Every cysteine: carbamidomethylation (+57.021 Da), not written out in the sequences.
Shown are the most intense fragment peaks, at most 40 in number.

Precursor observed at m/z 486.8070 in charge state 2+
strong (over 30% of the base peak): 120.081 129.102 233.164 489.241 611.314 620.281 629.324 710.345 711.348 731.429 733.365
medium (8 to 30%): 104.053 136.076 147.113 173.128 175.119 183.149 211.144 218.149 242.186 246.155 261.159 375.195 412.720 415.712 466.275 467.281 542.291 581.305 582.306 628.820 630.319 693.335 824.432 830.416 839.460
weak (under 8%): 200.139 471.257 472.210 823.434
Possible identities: {"LKTIIADAK": 0.80, "LKILAESAK": 0.05}
The fragments do not clearly separate these candidates.
What each peak is under the best match: 129.102 [y1-H2O] | 731.429 [y7] | 218.149 [y2] | 242.186 [b2] | 147.113 [y1]
Further peaks fit a co-eluting peptide: AKAEAASPLMNEAR [z=3] - 175.119 [y1] | 200.139 [b2] | 246.155 [y2] | 375.195 [y3] | 471.257 [b5] | 489.241 [y4] | 542.291 [b6] | 620.281 [y5] | 629.324 [b7] | 733.365 [y6] | 830.416 [y7] | 839.460 [b9]

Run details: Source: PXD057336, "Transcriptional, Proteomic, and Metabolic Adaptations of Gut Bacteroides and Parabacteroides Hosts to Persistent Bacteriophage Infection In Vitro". Digestion protease: trypsin. Fragmentation: HCD; instrument: Orbitrap Exploris 480.